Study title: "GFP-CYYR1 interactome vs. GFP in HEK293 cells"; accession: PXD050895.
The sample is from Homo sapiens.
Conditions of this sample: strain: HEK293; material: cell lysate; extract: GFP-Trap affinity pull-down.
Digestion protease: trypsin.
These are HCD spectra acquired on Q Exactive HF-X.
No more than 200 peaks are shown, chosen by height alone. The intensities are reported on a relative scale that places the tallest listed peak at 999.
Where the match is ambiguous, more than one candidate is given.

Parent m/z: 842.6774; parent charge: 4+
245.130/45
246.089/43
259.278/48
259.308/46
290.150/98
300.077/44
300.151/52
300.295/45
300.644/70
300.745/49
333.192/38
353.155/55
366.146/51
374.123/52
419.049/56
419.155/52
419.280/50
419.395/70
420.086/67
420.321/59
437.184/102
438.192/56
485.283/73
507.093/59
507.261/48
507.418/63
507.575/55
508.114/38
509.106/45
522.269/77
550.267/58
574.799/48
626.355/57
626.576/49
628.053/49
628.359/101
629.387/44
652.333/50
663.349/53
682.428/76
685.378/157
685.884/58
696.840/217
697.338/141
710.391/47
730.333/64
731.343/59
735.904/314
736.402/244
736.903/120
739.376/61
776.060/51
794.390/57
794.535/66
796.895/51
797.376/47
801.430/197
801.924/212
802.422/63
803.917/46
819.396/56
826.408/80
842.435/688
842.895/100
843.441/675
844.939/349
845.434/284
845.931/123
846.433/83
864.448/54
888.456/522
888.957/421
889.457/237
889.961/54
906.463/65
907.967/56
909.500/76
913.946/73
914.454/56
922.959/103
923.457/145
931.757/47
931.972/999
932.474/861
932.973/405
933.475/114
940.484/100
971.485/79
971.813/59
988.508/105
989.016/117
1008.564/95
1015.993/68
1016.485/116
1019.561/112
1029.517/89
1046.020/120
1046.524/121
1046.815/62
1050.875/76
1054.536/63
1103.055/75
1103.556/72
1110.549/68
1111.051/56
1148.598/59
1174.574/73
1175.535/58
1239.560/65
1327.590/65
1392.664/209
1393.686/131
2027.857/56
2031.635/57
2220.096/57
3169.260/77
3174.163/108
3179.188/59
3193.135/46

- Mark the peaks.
  682.43 -> y6, 628.36 -> y12++, 685.38 -> y13++ +N, 735.90 -> y14++ +T, 801.43 -> y15++ +M, 844.94 -> y16++ +S, 888.46 -> y17++ +S, 931.97 -> y18++ +S, 988.51 -> y19++ +I, 1046.02 -> y20++ +D, 2220.10 -> y21 +E, 1110.55 -> y21++, 290.15 -> b3 +AFA, 437.18 -> b4 +M[Oxidation], 550.27 -> b5 +I, 663.35 -> b6 +I, 906.46 -> b8 +DK, 1019.56 -> b9 +L, 1148.60 -> b10 +E, 574.80 -> b10++, 1392.66 -> b12 +ED, 696.84 -> b12++, 796.90 -> b14++ +IS, 922.96 -> y18-H2O++, 923.46 -> y18-NH3++, 366.15 -> int(FAM[Oxidation]), 685.88 -> y13++ isotope, 697.34 -> b12++ isotope, 736.40 -> y14++ isotope, 736.90 -> y14++ 2nd isotope, 801.92 -> y15++ isotope, 802.42 -> y15++ 2nd isotope, 845.43 -> y16++ isotope, 845.93 -> y16++ 2nd isotope, 846.43 -> y16++ 3rd isotope, 888.96 -> y17++ isotope, 889.46 -> y17++ 2nd isotope, 889.96 -> y17++ 3rd isotope, 932.47 -> y18++ isotope, 932.97 -> y18++ 2nd isotope, 933.48 -> y18++ 3rd isotope, 989.02 -> y19++ isotope, 1046.52 -> y20++ isotope, 1111.05 -> y21++ isotope

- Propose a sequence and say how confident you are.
  AFAM[Oxidation]IIDKLEEDISSSMTNSTAASRPPVTLR, 99%

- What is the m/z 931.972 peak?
  The identity of the m/z 931.972 peak is y18++: the last 18 residues (SSSMTNSTAASRPPVTLR), charge 2+.

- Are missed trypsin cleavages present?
  1: after K8.